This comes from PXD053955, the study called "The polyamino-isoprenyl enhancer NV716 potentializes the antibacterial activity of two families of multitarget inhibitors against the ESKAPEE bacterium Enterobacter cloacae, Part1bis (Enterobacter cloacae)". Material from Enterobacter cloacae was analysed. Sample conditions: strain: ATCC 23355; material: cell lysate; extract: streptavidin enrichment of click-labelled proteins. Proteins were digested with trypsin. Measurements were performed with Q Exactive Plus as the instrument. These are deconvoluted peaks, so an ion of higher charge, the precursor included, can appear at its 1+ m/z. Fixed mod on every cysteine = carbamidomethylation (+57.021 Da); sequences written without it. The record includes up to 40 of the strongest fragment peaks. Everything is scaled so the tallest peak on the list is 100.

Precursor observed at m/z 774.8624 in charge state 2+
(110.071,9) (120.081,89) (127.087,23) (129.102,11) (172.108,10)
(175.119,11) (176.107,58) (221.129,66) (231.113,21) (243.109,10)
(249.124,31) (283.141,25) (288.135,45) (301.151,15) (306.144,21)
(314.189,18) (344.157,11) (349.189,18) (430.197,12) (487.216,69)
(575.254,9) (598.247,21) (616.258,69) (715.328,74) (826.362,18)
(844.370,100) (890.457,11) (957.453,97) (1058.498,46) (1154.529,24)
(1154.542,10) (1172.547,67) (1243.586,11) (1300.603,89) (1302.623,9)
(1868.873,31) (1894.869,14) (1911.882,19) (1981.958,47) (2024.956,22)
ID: FTGANTLEVEGEN(-17.03)GK
Reliability: more likely than not, 75%
Neutral mass: 1547.710 Da
Annotated peaks: 120.081 (imm F), 129.102 (y1-H2O), 221.129 (a2), 231.113 (b2-H2O), 243.109 (int GAN), 249.124 (b2), 283.141 (y3-H2O), 288.135 (b3-H2O), 301.151 (y3), 306.144 (b3), 344.157 (int TGAN), 430.197 (y4), 487.216 (y5), 598.247 (y6-H2O), 616.258 (y6), 715.328 (y7), 826.362 (y8-H2O), 844.370 (y8), 957.453 (y9), 1058.498 (y10), 1154.529 (y11-H2O), 1172.547 (y11), 1243.586 (y12), 1300.603 (y13)